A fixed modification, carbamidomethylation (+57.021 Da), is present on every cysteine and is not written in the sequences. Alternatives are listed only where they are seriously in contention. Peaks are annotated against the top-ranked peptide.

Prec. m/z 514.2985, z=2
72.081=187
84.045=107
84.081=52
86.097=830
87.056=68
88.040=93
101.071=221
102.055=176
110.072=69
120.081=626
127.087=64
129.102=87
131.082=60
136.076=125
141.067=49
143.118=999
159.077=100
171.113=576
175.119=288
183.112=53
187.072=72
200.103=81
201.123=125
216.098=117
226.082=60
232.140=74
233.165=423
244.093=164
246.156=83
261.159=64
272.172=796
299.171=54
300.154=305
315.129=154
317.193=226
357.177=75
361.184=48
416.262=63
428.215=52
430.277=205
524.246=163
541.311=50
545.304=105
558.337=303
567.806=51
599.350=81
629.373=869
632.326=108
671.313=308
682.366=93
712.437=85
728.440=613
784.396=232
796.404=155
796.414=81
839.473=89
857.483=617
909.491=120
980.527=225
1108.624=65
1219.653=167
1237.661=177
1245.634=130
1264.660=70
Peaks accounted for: y1 = 175.119, y2 = 246.156, y3 = 317.193, y4 = 430.277, y5 = 558.337, y6 = 629.373, y7 = 728.440, y8 = 857.483, b2 = 171.113, b3 = 300.154, y5-17 = 541.311, y8-18 = 839.473, a2 = 143.118, int(AQ) = 200.103, int(VAQ) = 299.171, int(EVAQ) = 428.215, imm(V) = 72.081, imm(E-18) = 84.045, imm(L/I) = 86.097, imm(Q) = 101.071, imm(E) = 102.055
First choice: GIEVAQIAAR
Probability correct: 99%
Mods: none
Chemical formula: C44H78N14O14
Precursor error: +0.2 ppm
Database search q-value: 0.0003
Source protein: Homoserine dehydrogenase (hom, P29365)
Protein's organism: Pseudomonas aeruginosa
Stretches of unproven order: G1-I2

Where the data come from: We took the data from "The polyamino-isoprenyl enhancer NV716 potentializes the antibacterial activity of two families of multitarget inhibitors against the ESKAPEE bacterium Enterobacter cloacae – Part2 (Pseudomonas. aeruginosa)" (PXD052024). The sample was sourced from Pseudomonas aeruginosa BWHPSA046. Recorded for this sample: strain: PAO1; material: total cell lysate; extract: streptavidin enrichment of desthiobiotin-clicked proteins. The proteins had been digested by trypsin. For these measurements the instrument was Q Exactive Plus. The software merged each recognised isotope cluster into one peak at charge 1.